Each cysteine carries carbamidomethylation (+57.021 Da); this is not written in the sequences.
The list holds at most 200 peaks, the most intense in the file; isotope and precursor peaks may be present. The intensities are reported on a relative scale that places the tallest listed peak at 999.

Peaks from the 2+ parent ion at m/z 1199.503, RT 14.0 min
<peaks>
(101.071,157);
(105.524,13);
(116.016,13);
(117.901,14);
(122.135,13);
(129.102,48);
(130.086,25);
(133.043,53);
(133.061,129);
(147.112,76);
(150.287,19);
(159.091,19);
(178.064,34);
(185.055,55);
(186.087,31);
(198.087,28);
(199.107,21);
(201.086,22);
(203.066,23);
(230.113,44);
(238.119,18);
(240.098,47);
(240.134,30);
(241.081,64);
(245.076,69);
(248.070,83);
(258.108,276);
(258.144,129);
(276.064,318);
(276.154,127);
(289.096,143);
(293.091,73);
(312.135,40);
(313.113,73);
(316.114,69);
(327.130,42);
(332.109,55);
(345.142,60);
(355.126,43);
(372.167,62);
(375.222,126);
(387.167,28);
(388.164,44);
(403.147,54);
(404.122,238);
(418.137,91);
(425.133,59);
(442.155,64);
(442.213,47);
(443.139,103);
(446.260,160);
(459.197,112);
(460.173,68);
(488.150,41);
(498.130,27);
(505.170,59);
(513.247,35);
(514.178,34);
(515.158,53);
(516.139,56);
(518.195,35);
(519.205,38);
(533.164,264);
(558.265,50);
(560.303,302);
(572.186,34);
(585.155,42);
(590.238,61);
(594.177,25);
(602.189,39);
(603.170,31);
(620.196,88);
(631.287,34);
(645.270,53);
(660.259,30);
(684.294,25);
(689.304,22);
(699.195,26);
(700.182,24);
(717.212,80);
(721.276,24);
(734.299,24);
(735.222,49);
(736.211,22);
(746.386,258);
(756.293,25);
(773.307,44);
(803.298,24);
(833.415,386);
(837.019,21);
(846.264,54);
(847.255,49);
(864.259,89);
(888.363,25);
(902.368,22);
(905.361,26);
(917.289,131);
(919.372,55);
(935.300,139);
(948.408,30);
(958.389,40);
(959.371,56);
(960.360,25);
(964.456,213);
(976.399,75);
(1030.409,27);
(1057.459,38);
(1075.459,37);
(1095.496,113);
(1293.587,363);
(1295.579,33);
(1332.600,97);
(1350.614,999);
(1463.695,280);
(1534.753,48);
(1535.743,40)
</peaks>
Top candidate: DCQESDEALGPTMMSWNAVEK [99%]
Formula: C98H152N26O38S3; Explained intensity: 74%; Bonds covered: 18 of 20; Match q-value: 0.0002; Residues the ladder does not order: D1-C2, P11-T12
Assignments:
101.071  imm. Q
129.102  y(1)-H2O
130.086  y(1)-NH3
133.043  imm. C(cam)
147.112  y(1)
159.091  imm. W
185.055  int(SD-H2O)
186.087  int(NA)
199.107  int(PT)
201.086  int(EA)
203.066  int(SD)
230.113  int(QE-CO)
240.098  int(QE-H2O)
245.076  int(DE)
248.070  a(2)
258.108  int(QE)
258.144  y(2)-H2O
276.064  b(2)
276.154  y(2)
289.096  int(CQ)
316.114  int(DEA)
327.130  int(QES-H2O)
332.109  int(ESD)
345.142  int(QES)
372.167  int(WNA)
375.222  y(3)
387.167  int(GPTM)
403.147  int(SDEA)
404.122  b(3)
418.137  int(CQE)
446.260  y(4)
459.197  int(SWNA)
505.170  a(4)
515.158  b(4)-H2O
516.139  b(4)-NH3
533.164  b(4)
560.303  y(5)
602.189  b(5)-H2O
603.170  b(5)-NH3
620.196  b(5)
717.212  b(6)-H2O
734.299  int(PTMMSW)
735.222  b(6)
746.386  y(6)
833.415  y(7)
864.259  b(7)
917.289  b(8)-H2O
935.300  b(8)
964.456  y(8)
1095.496  y(9)
1293.587  y(11)
1332.600  y(12)-H2O
1350.614  y(12)
1463.695  y(13)

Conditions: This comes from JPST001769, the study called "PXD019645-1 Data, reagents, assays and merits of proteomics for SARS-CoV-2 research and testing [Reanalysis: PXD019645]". The enzyme used for digestion was trypsin. Instrument of acquisition: Orbitrap Fusion Lumos.